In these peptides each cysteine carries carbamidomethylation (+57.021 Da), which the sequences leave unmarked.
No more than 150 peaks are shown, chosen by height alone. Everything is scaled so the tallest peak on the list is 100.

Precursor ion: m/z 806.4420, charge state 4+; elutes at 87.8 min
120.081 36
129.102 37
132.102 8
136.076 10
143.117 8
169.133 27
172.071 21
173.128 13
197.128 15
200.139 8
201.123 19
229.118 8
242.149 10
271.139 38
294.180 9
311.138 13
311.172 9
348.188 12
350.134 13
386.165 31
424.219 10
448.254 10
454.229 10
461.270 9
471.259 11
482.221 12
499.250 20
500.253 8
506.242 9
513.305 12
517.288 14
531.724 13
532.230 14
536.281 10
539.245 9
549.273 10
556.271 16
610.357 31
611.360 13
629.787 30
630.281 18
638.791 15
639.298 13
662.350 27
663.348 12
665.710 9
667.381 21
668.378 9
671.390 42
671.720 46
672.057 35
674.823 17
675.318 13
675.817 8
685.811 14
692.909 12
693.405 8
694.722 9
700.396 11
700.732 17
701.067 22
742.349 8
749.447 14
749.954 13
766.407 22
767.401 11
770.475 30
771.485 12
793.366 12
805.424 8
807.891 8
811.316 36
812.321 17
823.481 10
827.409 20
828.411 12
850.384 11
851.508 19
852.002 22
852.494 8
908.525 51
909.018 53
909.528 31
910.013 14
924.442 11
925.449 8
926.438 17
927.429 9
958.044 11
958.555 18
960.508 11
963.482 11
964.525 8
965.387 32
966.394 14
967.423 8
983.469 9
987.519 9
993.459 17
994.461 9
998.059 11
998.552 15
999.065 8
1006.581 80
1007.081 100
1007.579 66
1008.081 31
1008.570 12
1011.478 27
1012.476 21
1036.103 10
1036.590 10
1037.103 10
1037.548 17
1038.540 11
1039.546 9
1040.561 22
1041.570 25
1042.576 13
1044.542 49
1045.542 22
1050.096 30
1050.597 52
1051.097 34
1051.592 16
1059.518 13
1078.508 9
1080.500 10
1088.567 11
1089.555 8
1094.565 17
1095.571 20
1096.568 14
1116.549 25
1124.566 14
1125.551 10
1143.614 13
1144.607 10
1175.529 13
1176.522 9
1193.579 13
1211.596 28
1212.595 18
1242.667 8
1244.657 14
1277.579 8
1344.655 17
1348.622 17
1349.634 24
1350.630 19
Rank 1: AKYDAIFDSLSPVNGFLSGDKVKPVLLNSK
Confidence: 99%
Chemical formula: C148H236N36O44; Theoretical neutral mass: 3221.7336 Da; Cleavages seen: 16 of 29; Protein: Epidermal growth factor receptor substrate 15 (EPS15, P42566); Protein's organism: Homo sapiens
Peak labels:
  348.188 y3+
  461.270 y4+
  770.475 y7+
  692.909 y13++
  749.447 y14++
  851.508 y16++
  908.525 y17++
  958.044 y18++
  1006.581 y19++
  671.390 y19+++
  1050.096 y20++
  700.396 y20+++
  200.139 b2+
  549.273 b5+
  662.350 b6+
  924.442 b8+
  1011.478 b9+
  506.242 b9++
  1124.566 b10+
  1211.596 b11+
  963.482 b18++
  129.102 y1-H2O+
  998.059 y19-NH3++
  1041.570 y20-NH3++
  993.459 b9-H2O+
  1193.579 b11-H2O+
  983.469 b19-NH3++
  1096.568 a10+
  271.139 int. VNG
  311.172 int. PVN
  350.134 int. YDA
  120.081 imm(F)
  136.076 imm(Y)
  663.348 b6+ 13C
  671.720 y19+++ 13C
  672.057 y19+++ 13C2
  693.405 y13++ 13C
  700.732 y20+++ 13C
  701.067 y20+++ 13C2
  749.954 y14++ 13C
  925.449 b8+ 13C
  994.461 b9-H2O+ 13C
  998.552 y19-NH3++ 13C
  1007.081 y19++ 13C
  1007.579 y19++ 13C2
  1008.081 y19++ 13C3
  1012.476 b9+ 13C
  1050.597 y20++ 13C
  1051.097 y20++ 13C2
  1051.592 y20++ 13C3
  1212.595 b11+ 13C

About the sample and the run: The sample analysed here came from Homo sapiens. Experimental condition: extract: whole proteome; method: triplex SILAC (light/medium/heavy), basic reversed-phase fractionation, Q Exactive; silac mix: light lenalidomide 1 uM, medium lenalidomide 10 uM, heavy DMSO; fraction: 08. For digestion, trypsin was used. The method of fragmentation was HCD.